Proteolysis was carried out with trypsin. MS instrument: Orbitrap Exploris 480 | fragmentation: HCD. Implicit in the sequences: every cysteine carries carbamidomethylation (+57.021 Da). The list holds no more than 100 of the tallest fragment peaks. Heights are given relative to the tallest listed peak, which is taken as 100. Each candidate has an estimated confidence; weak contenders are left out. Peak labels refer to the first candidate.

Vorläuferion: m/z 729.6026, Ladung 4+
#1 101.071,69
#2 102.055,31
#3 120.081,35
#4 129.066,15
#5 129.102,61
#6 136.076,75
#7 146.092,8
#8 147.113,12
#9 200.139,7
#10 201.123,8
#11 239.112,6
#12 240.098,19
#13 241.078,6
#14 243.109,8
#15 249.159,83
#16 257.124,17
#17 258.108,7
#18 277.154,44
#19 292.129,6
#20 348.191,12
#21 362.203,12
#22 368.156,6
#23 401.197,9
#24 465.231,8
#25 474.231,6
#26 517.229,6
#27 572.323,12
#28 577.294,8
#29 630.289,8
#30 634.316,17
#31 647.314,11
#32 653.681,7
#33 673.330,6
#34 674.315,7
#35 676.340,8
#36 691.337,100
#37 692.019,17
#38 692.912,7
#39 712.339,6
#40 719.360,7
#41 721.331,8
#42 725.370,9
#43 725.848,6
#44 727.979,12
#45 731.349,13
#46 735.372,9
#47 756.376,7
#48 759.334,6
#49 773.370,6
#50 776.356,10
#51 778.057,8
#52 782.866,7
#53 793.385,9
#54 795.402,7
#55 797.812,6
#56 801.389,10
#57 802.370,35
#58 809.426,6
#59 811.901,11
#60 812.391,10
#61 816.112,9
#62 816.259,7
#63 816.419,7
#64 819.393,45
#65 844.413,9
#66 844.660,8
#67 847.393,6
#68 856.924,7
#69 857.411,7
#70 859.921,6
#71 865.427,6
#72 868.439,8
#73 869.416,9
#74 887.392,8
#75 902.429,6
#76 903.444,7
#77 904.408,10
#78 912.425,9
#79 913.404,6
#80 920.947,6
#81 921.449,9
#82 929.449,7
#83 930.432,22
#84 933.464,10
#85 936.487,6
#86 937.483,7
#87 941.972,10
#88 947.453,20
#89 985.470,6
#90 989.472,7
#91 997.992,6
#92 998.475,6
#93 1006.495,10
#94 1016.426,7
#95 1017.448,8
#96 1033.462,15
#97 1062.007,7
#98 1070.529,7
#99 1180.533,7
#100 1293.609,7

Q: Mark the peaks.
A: 101.07 -> Q immonium | 102.06 -> E immonium | 120.08 -> F immonium | 129.07 -> int(AG) | 129.10 -> y(1)-H2O | 136.08 -> Y immonium | 147.11 -> y(1) | 240.10 -> int(QE-H2O) | 243.11 -> int(NQ) | 249.16 -> a(2) | 257.12 -> int(QQ) | 258.11 -> int(QE) | 277.15 -> b(2) | 292.13 -> int(YQ) | 348.19 -> b(3) | 362.20 -> y(3) | 401.20 -> y(8)-H2O++ | 474.23 -> y(9)++ | 577.29 -> y(5) | 630.29 -> b(6)-NH3 | 634.32 -> y(6) | 647.31 -> b(6) | 673.33 -> y(7)-H2O | 674.32 -> y(7)-NH3 | 691.34 -> y(7) | 759.33 -> b(7)-NH3 | 776.36 -> b(7) | 801.39 -> y(8)-H2O | 802.37 -> y(8)-NH3 | 811.90 -> y(14)++ | 819.39 -> y(8) | 856.92 -> b(14)++ | 859.92 -> y(15)-NH3++ | 868.44 -> y(15)++ | 887.39 -> b(8)-NH3 | 904.41 -> b(8) | 912.43 -> b(15)-NH3++ | 920.95 -> b(15)++ | 921.45 -> b(15)++ 13C | 929.45 -> y(9)-H2O | 930.43 -> y(9)-NH3 | 933.46 -> y(16)-NH3++ | 941.97 -> y(16)++ | 947.45 -> y(9) | 1006.50 -> y(17)++ | 1016.43 -> b(9)-NH3 | 1033.46 -> b(9) | 1062.01 -> y(18)-NH3++ | 1070.53 -> y(18)++ | 1180.53 -> b(10) | 1293.61 -> b(11)

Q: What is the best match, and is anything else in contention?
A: YLAGNQEQEFLKYQQQQQGGSQSQK (0.99)

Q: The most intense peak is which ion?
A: That peak, m/z 691.337, is y(7): the last 7 residues (GGSQSQK), charge 1+.

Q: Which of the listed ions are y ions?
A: y1, y3, y5, y6, y7, y8, y9, y14, y15, y16, y17 and y18.

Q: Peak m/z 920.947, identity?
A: m/z 920.947: b(15)++, the first 15 residues (YLAGNQEQEFLKYQQ), charge 2+.

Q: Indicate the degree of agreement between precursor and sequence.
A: That is an error of -1.1 ppm, since the calculated m/z is 729.6034.